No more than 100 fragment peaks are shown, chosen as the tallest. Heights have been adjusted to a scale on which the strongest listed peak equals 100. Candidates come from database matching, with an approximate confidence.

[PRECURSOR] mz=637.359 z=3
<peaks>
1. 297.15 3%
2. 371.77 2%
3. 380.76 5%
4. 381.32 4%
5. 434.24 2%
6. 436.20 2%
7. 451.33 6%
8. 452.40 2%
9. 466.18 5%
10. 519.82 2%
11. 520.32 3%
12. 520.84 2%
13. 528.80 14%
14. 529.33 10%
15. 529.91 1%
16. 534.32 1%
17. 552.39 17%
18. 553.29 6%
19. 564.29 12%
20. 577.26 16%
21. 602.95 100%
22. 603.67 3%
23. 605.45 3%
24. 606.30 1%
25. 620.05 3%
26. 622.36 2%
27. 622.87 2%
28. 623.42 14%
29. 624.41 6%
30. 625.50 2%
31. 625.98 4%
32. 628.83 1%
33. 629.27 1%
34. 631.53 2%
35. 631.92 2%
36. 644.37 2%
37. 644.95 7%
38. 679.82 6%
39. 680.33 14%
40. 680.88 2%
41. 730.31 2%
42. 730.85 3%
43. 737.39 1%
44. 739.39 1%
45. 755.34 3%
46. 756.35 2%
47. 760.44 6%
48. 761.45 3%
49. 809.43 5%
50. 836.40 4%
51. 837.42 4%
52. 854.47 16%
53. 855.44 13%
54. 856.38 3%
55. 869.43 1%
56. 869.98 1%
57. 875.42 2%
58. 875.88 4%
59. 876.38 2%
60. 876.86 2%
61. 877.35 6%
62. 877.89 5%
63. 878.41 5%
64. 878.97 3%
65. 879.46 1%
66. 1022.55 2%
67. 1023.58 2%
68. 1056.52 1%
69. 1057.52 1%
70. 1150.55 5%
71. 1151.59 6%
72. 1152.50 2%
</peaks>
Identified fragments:
y2: 552.39
b5: 854.47
y7++: 528.80
b10++: 680.33
y3: 623.42
y1: 451.33
y2 13C: 553.29
y3 13C: 624.41
y4: 760.44
b8: 1150.55
y4++: 380.76
y4 13C: 761.45
y3-H2O: 605.45
b4: 755.34
b9++: 644.37
b1: 434.24
b7: 1022.55
b4 13C: 756.35
b7 13C: 1023.58
y1 13C: 452.40
y3-H2O 13C: 606.30
Best match: [TMTpro]-EYASVPAQHATK[TMTpro] (0.99)
Elemental formula: C73[13C]14H138N18[15N]4O25
Calculated monoisotopic mass: 1909.0555 Da
Matched intensity: 32%
Protein: Oxidoreductase YncB (KY5_2485c, A0A291Q7N2)
Residues: 108-119

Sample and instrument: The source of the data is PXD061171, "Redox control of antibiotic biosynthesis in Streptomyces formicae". The sample originates from Streptomyces formicae. Recorded for this sample: material: whole-cell biomass; medium: SFM agar; time: 5 days growth. For digestion, trypsin was used. Fragmentation by CID; spectra measured on Orbitrap Eclipse. Fragment masses are of low resolution, good to about 0.5 m/z.